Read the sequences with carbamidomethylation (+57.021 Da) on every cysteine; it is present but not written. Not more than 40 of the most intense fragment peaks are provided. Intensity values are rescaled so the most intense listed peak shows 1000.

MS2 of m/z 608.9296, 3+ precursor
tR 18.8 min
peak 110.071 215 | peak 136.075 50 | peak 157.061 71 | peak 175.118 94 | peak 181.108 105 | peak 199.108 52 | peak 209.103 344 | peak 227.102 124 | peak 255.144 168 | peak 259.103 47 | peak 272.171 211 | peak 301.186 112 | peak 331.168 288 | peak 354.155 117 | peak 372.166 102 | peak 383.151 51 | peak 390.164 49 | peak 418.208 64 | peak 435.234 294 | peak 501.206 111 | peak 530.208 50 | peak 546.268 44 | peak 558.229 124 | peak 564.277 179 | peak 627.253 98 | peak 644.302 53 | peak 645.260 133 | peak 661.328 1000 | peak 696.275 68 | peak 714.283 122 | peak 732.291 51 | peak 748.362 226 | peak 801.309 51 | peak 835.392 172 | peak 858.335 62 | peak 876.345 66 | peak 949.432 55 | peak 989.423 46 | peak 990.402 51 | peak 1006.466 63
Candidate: HAYEGSSSGNSSPEYPR
Est. probability: 99%
Formula: C76H109N23O30
Calculated monoisotopic mass: 1823.7711 Da
Explained intensity: 91%
Bonds covered: 14 of 16
Residues the ladder does not order: H1-A2, S8-G9
Ions assigned: y5 at 661.328; b2 at 209.103; y3 at 435.234; y5++ at 331.168; y6 at 748.362; imm H at 110.071; y2 at 272.171; y4 at 564.277; y7 at 835.392; y2-NH3 at 255.144; b6 at 645.260; internal PE at 227.102; b5 at 558.229; b7-H2O at 714.283; b3-H2O at 354.155; b4 at 501.206; a2 at 181.108; b3 at 372.166; b6-H2O at 627.253; y1 at 175.118; b9 at 876.345; b9-H2O at 858.335; y8 at 949.432; y5-NH3 at 644.302; internal PE-CO at 199.108; b7 at 732.291; b8-H2O at 801.309; b11-H2O++ at 530.208; imm Y at 136.075; internal PEY at 390.164; internal SGN at 259.103; y9-NH3 at 989.423; y4-H2O at 546.268

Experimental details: The fragmentation method was HCD. Sample: chemically synthesised peptides.